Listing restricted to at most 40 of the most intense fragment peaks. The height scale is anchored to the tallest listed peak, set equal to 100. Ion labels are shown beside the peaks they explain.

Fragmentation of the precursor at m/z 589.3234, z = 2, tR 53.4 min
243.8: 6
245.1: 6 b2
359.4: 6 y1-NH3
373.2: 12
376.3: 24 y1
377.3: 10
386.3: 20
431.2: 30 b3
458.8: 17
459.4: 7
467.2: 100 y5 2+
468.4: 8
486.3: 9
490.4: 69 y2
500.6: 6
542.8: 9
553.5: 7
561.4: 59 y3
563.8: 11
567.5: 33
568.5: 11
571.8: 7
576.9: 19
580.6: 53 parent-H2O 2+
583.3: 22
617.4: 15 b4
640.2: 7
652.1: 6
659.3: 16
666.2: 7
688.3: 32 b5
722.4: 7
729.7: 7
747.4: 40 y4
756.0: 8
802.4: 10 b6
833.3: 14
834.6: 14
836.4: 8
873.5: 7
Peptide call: MIWWANK(+229.16) (firm)
Formula: C54[13C]4H85N12[15N]O11S; Monoisotopic mass: 1176.6317 Da; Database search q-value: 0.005; Precursor neutral mass: 1176.632 Da

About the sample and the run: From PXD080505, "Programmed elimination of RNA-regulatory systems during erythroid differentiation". Species listed for the study: Homo sapiens and Mus musculus. Sample conditions: material: sorted blood reticulocytes; method: TMT multiplexed, SPS-MS3 with FAIMS; fraction: BPRP fraction 06. Proteolysis: trypsin. The fragmentation method was CID. The fragment scans are low resolution (about ±0.5 m/z).